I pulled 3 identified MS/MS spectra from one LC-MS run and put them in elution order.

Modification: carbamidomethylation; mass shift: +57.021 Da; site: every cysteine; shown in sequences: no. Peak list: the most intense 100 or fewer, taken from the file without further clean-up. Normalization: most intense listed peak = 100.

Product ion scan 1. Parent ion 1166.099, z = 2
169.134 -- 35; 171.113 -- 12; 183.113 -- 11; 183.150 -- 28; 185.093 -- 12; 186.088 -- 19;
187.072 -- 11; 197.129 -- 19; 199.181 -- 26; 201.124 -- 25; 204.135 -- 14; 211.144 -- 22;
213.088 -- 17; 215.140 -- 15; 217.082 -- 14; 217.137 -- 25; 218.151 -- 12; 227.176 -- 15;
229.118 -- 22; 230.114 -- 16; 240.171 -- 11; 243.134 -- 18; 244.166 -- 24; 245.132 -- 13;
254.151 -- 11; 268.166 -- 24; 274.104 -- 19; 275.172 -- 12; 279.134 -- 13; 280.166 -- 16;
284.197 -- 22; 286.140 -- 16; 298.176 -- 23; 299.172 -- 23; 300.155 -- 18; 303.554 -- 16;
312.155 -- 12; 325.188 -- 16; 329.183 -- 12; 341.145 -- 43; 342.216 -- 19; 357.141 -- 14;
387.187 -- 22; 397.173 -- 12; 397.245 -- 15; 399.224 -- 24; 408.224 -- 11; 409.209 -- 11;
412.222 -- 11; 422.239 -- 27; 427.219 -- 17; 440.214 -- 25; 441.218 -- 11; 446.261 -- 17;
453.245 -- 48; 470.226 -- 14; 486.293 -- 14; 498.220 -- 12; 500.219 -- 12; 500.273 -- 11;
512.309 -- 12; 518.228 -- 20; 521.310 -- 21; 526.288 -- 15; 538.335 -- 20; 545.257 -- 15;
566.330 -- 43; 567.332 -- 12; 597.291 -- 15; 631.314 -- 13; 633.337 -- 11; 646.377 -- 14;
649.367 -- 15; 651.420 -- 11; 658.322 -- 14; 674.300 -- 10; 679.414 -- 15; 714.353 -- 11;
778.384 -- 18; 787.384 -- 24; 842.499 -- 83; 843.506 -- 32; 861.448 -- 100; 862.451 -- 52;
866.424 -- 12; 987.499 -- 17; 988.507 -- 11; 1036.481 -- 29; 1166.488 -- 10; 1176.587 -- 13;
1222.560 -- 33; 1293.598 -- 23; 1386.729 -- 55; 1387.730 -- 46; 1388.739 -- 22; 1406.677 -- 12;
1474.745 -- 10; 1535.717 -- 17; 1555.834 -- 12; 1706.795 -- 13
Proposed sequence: IIGIDLGTTNSCVTVLEGDEPK
Chance of being right: 90%
Runners-up: none found
Elemental formula: C99H167N25O37S
Bond coverage: 9 of 21
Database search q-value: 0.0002
Peak assignments:
- y2, 244.166
- y5, 545.257
- y6, 674.300
- y7, 787.384
- y9, 987.499
- y16, 1706.795
- b2, 227.176
- b3, 284.197
- b5, 512.309
- y4-H2O, 470.226
- a2, 199.181
- y9 13C, 988.507

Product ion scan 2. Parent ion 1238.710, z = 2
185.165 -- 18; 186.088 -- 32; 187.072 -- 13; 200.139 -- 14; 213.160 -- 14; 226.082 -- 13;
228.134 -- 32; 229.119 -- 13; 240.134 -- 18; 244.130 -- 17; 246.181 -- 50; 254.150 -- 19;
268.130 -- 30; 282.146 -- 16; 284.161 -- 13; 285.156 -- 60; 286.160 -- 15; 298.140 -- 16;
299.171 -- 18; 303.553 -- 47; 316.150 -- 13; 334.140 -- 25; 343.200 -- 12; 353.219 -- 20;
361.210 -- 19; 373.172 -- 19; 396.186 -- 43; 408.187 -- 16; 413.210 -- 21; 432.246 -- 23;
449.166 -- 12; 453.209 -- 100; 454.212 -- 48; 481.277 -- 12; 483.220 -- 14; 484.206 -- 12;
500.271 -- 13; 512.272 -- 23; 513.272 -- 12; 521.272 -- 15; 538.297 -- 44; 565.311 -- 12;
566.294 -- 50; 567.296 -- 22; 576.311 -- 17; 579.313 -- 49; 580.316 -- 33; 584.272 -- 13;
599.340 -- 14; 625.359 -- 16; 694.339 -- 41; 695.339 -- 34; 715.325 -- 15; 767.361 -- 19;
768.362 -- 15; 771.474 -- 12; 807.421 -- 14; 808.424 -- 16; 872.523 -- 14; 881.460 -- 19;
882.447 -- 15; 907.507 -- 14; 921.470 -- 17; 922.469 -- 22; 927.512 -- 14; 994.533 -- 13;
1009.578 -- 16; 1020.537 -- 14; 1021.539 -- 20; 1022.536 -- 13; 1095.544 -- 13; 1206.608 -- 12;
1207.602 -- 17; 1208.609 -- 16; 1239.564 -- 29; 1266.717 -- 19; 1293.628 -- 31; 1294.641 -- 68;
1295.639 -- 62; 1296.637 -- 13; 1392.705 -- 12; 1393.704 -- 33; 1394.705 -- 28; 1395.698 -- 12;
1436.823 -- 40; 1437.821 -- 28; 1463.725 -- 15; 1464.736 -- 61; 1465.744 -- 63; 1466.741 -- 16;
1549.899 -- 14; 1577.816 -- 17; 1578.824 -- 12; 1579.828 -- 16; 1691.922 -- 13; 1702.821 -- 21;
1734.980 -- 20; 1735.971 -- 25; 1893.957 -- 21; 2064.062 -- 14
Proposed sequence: LVETSLVNAIGISVAHTALNLNVK
Chance of being right: 90%
Runners-up: none found
Elemental formula: C110H190N30O34
Bond coverage: 9 of 23
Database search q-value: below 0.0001
From protein: Pyruvate kinase (pyk, Q99TG5)
Peak assignments:
- y2, 246.181
- y7, 771.474
- y8, 872.523
- y9, 1009.578
- y12, 1266.717
- y14, 1436.823
- y15, 1549.899
- y17, 1734.980
- b2, 213.160
- b9, 927.512
- y3-NH3, 343.200
- b5-H2O, 512.272
- b6-H2O, 625.359
- a2, 185.165
- b5-H2O 13C, 513.272
- y14 13C, 1437.821
- y17 13C, 1735.971
Likely co-fragmented peptide: QGVQGISDLIAVSGEVNLDFADVK (2+), giving b2 186.088, b3 285.156, y3 361.210, y4 432.246, y5 579.313, y6 694.339, y7 807.421, y8 921.470, y9 1020.537, y11 1206.608, y12 1293.628, y13 1392.705

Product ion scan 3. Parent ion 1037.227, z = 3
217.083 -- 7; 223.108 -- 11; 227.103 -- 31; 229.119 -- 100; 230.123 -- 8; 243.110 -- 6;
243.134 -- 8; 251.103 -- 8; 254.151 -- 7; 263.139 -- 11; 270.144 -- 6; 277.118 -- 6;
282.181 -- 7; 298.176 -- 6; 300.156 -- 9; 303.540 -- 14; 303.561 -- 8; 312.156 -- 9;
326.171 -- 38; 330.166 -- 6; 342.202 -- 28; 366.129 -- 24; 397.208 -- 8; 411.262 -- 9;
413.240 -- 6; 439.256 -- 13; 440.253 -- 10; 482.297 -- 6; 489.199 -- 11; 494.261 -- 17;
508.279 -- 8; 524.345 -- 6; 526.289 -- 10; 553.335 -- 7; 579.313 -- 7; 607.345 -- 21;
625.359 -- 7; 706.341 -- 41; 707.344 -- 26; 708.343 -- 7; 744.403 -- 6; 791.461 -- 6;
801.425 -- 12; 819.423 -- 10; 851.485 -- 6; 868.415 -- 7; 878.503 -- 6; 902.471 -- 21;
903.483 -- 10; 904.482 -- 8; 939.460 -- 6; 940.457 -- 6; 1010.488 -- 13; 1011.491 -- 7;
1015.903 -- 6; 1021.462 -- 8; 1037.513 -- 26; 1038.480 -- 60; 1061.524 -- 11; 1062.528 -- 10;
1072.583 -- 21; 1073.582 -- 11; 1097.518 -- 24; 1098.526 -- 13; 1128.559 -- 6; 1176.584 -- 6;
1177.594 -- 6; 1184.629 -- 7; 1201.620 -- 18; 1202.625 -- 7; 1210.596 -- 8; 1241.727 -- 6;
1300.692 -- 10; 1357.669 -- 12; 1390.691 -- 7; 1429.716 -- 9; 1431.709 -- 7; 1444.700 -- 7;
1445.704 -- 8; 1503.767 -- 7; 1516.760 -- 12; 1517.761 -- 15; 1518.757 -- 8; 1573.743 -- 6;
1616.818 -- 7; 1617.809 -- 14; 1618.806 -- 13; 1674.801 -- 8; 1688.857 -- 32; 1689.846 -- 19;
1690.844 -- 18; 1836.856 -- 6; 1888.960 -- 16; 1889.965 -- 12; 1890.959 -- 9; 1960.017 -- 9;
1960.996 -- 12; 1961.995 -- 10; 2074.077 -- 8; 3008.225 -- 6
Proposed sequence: VEIAPEVLSVIASIATSEVEGITGHFAELK
Chance of being right: 99%
Runners-up: none found
Elemental formula: C140H229N33O46
Bond coverage: 18 of 29
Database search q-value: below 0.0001
Peak assignments:
- y5, 607.345
- y6, 744.403
- y7, 801.425
- y8, 902.471
- y9 2+, 508.279
- y10, 1072.583
- y11, 1201.620
- y12, 1300.692
- y13, 1429.716
- y14, 1516.760
- y15, 1617.809
- y16, 1688.857
- y18, 1888.960
- y19, 1960.017
- b2, 229.119
- b3, 342.202
- b4, 413.240
- b8, 851.485
- internal IAP, 282.181
- internal EGI, 300.156
- internal PEV, 326.171
- internal APEV, 397.208
- internal PEVL, 439.256
- internal PEVLS, 526.289
- internal PEVLSV, 625.359
- b2 13C, 230.123
- y8 13C, 903.483
- y8 13C2, 904.482
- y10 13C, 1073.582
- y11 13C, 1202.625
- y14 13C, 1517.761
- y14 13C2, 1518.757
- y15 13C, 1618.806
- y18 13C, 1889.965
- y18 13C2, 1890.959

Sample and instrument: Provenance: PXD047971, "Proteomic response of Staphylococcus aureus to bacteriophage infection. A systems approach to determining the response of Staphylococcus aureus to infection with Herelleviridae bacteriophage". Organism: Staphylococcus aureus. Experimental condition: strain: SA191REV (sequence type 239); material: cells; medium: LB. Peptides were generated by digestion with trypsin. The instrument used was Q Exactive HF.